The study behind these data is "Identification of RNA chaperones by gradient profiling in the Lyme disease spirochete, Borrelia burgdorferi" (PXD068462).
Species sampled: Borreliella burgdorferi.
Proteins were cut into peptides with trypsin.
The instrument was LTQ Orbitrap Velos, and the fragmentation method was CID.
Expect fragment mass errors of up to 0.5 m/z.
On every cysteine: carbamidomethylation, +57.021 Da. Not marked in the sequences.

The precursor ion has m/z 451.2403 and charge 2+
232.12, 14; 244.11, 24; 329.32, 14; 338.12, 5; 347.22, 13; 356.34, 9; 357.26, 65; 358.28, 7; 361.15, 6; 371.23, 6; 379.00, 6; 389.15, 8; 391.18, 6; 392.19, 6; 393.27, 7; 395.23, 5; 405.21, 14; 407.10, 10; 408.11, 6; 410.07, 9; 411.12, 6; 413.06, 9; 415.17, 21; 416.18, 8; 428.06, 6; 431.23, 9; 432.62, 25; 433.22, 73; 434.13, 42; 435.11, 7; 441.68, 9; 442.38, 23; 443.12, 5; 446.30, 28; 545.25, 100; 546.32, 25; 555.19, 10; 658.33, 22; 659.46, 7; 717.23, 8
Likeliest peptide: DGAIVVDGR 0.99
Formula: C37H64N12O14
Monoisotopic mass: 900.4665 Da
Error: -0.5 ppm
Bond coverage: 5 of 8
Species: Borreliella burgdorferi
Order taken from the database: D1-A3, G8-R9
Matched peaks: y(2) 232.12; b(3) 244.11; y(3) 347.22; b(4) 357.26; b(4) iso1 358.28; precursor-H2O²⁺ 442.38; y(4) 446.30; y(5) 545.25; y(5) iso1 546.32; b(6) 555.19; y(6) 658.33; y(6) iso1 659.46